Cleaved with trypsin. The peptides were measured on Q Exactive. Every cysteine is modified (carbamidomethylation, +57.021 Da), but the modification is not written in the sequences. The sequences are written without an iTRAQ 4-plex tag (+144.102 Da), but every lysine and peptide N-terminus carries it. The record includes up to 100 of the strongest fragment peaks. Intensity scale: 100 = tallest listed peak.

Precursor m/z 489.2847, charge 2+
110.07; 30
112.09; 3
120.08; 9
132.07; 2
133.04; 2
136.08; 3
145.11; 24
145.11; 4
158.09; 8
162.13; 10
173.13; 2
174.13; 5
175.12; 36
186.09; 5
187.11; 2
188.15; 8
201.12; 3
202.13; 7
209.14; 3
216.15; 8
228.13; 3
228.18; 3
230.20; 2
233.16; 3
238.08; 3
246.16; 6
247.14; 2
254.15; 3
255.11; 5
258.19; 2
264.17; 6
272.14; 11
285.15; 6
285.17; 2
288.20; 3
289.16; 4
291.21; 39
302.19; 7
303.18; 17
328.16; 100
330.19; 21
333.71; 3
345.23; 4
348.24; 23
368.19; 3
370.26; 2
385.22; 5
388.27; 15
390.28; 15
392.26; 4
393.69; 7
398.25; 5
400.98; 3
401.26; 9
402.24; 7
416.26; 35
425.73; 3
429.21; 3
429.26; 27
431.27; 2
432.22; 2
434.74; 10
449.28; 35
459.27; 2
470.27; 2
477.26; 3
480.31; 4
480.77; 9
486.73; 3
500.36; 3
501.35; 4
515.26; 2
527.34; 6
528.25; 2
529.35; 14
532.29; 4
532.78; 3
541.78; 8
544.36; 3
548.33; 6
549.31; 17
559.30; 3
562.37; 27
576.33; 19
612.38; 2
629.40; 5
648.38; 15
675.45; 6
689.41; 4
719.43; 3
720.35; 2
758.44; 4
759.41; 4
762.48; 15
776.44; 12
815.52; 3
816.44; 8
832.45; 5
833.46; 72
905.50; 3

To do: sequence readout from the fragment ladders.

The precursor ion (m/z 489.2847, charge 2+) has a neutral mass of 976.555 Da.

The y ladder begins at 19.018 (water plus a proton) and is read from the C-terminus:
y1 175.12: +156.10 = R
y2 289.16: +114.04 = N
y3 402.24: +113.08 = L/I
y4 549.31: +147.07 = F
y5 648.38: +99.07 = V
y6 776.44: +128.06 = Q
Difference between MH+ and the last y ion: 201.12 = G with the terminal +144.10

b ions: N-terminus first, starting mass one proton (1.007):
b1 202.13: +201.12 = G with the terminal +144.10
b2 330.19: +128.06 = Q
b3 429.26: +99.07 = V
b4 576.33: +147.07 = F
b5 689.41: +113.08 = L/I
From the end of the b ladder to the whole peptide (MH+, less water): 270.14 = possibly N + R

The matching sequence is GQVFLNR, which has a calculated mass of 976.558 Da. Caveat: nothing in these steps tells L from I.

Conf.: 99%
Fragment assignments:
| m/z | ion |
|---|---|
| 175.12 | y_1+ |
| 429.26 | b_3+ |
| 145.11 | intact tag |
| 330.19 | b_2+ |
| 576.33 | b_4+ |
| 549.31 | y_4+ |
| 648.38 | y_5+ |
| 776.44 | y_6+ |
| 272.14 | y_2-NH3+ |
| 480.77 | prec-NH3++ |
| 120.08 | imm F |
| 401.26 | a_3+ |
| 158.09 | y_1-NH3+ |
| 202.13 | b_1+ |
| 302.19 | a_2+ |
| 402.24 | y_3+ |
| 548.33 | a_4+ |
| 385.22 | y_3-NH3+ |
| 759.41 | y_6-NH3+ |
| 532.29 | y_4-NH3+ |
| 289.16 | y_2+ |
| 689.41 | b_5+ |
| 112.09 | imm R-NH3 |
| 559.30 | b_4-NH3+ |